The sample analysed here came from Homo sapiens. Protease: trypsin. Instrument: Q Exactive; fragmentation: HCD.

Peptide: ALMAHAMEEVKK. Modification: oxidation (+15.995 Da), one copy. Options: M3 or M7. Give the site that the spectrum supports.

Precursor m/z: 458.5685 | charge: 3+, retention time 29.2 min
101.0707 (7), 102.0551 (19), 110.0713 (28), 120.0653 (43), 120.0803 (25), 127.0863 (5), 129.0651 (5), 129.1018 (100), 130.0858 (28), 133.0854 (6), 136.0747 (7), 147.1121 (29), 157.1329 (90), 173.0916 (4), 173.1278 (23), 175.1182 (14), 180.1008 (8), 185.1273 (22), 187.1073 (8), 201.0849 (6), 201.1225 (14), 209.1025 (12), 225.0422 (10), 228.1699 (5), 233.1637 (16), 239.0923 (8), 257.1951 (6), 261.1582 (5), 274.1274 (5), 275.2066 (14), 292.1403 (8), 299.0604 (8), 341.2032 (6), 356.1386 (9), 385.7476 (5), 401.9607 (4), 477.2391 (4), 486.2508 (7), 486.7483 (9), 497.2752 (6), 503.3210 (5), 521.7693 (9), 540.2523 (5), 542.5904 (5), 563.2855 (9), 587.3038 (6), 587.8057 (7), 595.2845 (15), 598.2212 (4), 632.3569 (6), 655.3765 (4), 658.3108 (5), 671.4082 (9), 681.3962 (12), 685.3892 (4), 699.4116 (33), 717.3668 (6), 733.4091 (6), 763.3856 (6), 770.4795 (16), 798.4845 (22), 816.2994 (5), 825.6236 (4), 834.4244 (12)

Fits M3, not M7: y8++ at 486.2508, y9++ at 521.7693 and y7 at 834.4244. The location is M3: ALM[+15.9949]AHAMEEVKK.

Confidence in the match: almost certain, 99%
Fragment ions:
- y1, 147.1121
- y2, 275.2066
- y4, 503.3210
- y5, 632.3569
- y7, 834.4244
- y8++, 486.2508
- y9++, 521.7693
- y10++, 595.2845
- b2, 185.1273
- b5, 540.2523
- y1-H2O, 129.1018
- y1-NH3, 130.0858
- y2-H2O, 257.1951
- y8-H2O++, 477.2391
- y10-CH4SO++, 563.2855
- a2, 157.1329
- int(M[+15.9949]AH), 356.1386
- E immonium, 102.0551
- H immonium, 110.0713